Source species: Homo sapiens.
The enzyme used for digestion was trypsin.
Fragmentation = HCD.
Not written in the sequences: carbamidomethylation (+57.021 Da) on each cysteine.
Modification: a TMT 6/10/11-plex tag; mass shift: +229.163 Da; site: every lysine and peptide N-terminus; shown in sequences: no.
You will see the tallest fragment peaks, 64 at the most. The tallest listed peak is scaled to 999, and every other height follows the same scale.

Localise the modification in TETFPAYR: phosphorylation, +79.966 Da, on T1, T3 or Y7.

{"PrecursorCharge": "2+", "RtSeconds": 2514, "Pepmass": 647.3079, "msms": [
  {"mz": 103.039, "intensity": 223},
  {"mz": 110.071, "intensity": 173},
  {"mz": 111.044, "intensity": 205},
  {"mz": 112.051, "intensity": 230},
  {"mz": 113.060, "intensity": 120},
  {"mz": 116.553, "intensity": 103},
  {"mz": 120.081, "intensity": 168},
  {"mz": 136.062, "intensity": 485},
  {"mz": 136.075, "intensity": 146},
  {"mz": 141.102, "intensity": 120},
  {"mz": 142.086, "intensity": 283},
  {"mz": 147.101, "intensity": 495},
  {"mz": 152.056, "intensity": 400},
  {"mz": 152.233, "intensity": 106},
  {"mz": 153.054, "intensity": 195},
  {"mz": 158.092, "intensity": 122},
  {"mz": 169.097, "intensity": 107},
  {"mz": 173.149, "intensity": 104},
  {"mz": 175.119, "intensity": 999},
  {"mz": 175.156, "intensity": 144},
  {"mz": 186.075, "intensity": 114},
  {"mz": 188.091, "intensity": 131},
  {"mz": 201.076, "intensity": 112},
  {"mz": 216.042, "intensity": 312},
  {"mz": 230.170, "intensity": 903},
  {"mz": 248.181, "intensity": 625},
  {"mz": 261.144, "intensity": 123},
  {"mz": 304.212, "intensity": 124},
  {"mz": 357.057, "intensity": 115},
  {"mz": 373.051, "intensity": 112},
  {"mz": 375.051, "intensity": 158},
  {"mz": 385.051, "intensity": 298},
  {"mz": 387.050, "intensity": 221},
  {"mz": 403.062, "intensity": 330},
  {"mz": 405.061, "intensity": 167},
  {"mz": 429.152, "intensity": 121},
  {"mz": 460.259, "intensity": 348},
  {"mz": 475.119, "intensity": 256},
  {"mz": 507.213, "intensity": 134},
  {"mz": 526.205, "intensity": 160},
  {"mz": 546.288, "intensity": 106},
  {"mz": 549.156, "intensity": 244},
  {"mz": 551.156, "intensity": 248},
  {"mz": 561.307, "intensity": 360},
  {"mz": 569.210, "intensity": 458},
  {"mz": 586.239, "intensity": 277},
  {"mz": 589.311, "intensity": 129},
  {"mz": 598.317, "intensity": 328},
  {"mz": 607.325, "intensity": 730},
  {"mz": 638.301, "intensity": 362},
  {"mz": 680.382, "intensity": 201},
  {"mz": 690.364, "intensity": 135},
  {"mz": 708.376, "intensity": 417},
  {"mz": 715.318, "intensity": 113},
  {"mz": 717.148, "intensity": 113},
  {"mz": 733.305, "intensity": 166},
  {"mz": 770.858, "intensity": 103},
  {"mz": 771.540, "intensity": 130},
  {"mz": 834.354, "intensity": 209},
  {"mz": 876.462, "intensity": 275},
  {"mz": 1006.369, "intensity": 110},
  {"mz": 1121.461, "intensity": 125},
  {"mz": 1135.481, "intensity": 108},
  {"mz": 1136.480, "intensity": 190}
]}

Position of the modification: Y7. Written out: TETFPAY[+79.9663]R. The fragment evidence, b3 at 561.307, y4 at 586.239 and b4 at 708.376, agrees with Y7 but not with T3. Fits Y7, not T1: b2 at 460.259, b3 at 561.307 and b4 at 708.376.

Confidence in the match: 99%
Matched peaks:
175.119,y1
586.239,y4
733.305,y5
834.354,y6
460.259,b2
561.307,b3
708.376,b4
876.462,b6
158.092,y1-NH3
569.210,y4-NH3
690.364,b4-H2O
680.382,a4
598.317,precursor-H3PO4^2
638.301,precursor-H2O^2
120.081,imm. F
136.075,imm. Y
216.042,imm. Y(ph)
230.170,cleaved tag